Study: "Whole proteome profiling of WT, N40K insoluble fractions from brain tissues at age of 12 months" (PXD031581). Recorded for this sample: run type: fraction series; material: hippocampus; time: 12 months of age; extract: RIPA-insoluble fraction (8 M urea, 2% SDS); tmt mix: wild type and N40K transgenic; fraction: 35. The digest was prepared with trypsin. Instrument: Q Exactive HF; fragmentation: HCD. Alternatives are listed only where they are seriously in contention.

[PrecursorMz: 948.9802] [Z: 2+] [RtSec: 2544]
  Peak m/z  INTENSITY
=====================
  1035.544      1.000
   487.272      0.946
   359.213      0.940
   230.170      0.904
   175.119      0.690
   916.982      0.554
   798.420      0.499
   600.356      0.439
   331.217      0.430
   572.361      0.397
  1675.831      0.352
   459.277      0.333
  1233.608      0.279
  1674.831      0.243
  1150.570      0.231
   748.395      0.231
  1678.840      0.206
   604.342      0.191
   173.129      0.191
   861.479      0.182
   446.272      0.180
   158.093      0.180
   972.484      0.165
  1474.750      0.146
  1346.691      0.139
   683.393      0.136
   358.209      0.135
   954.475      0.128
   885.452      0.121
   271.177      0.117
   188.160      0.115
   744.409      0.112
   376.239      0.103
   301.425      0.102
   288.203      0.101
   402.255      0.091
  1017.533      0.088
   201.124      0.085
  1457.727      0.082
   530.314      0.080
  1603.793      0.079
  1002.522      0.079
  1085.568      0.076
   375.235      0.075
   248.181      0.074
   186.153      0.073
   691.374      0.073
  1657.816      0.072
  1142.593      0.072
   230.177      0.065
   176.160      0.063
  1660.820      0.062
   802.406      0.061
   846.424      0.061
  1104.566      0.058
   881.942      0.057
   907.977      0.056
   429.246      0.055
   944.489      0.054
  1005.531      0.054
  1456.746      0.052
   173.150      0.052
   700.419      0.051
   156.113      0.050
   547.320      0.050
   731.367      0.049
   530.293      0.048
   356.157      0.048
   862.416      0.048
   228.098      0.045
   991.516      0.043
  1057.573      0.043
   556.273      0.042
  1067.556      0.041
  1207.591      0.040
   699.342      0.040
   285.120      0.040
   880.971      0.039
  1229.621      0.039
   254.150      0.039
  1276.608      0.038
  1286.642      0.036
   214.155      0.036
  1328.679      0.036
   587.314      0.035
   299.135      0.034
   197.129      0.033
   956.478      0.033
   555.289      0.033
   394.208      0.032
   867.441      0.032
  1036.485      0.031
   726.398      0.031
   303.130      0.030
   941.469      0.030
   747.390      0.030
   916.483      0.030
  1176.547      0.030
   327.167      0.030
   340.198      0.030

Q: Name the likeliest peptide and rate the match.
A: [TMT6plex]-EQLM[Oxidation]N[Deamidated]SSLGSGTASLR (prob. 0.99)

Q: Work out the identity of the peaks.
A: 175.12 y1+; 288.20 y2+; 375.24 y3+; 446.27 y4+; 547.32 y5+; 604.34 y6+; 691.37 y7+; 748.40 y8+; 861.48 y9+; 1035.54 y11+; 1150.57 y12+; 359.21 b1+; 487.27 b2+; 600.36 b3+; 747.39 b4+; 862.42 b5+; 1036.49 b7+; 158.09 y1-NH3+; 271.18 y2-NH3+; 358.21 y3-NH3+; 429.25 y4-NH3+; 530.29 y5-NH3+; 587.31 y6-NH3+; 731.37 y8-NH3+; 1017.53 y11-H2O+; 1233.61 y13-CH4SO+; 1346.69 y14-CH4SO+; 1474.75 y15-CH4SO+; 683.39 b4-CH4SO+; 798.42 b5-CH4SO+; 885.45 b6-CH4SO+; 972.48 b7-CH4SO+; 1085.57 b8-CH4SO+; 1142.59 b9-CH4SO+; 1229.62 b10-CH4SO+; 1286.64 b11-CH4SO+; 331.22 a1+; 459.28 a2+; 572.36 a3+; 916.98 precursor-CH4SO++; 173.13 SL-CO internal; 201.12 SL internal; 303.13 GSGT internal; 230.17 cleaved tag

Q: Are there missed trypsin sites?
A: No missed cleavages.

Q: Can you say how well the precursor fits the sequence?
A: The m/z calculates to 948.9803, so the error is -0.2 ppm.

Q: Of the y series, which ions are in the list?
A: y1, y2, y3, y4, y5, y6, y7, y8, y9, y11 and y12.